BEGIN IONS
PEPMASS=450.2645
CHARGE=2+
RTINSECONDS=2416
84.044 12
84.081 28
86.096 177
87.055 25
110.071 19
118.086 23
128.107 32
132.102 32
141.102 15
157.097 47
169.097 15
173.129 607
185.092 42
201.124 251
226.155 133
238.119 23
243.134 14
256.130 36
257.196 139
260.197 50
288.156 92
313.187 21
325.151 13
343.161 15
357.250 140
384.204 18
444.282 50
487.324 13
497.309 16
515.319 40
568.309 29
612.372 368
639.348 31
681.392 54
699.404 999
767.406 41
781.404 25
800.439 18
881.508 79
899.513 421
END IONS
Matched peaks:
132.102,y1
260.197,y2
357.250,y3
444.282,y4
515.319,y5
612.372,y6
699.404,y7
201.124,b2
288.156,b3
497.309,y5-H2O
681.392,y7-H2O
173.129,a2
141.102,internal PA-CO
157.097,internal SP-CO
169.097,internal PA
185.092,internal SP
226.155,internal PK
238.119,internal SPA-H2O
256.130,internal SPA
313.187,internal SPK
343.161,internal SPAS
84.081,Imm-K-NH3
86.096,Imm-L/I
Peptide call: SISPASPKI
Reliability: 99%
Other candidates: none in contention
Calculated monoisotopic mass: 898.5124 Da | Precursor mass error: +2.3 ppm | Intensity explained: 77% | Protein: Ataxin-2-like protein (ATXN2L, Q8WWM7) | Protein positions: 491-499 | Residues the ladder does not order: S1-I2

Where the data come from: Sample species: Homo sapiens. The sample: run type: fraction series; strain: SK-N-MC expressing HLA-A*02:01; material: cells; health: Ewing sarcoma; treatment: untreated; extract: HLA class I peptides (bb7.2 immunoprecipitation); fraction: 4. The peptides were analyzed without enzymatic digestion. Instrument: Orbitrap Fusion.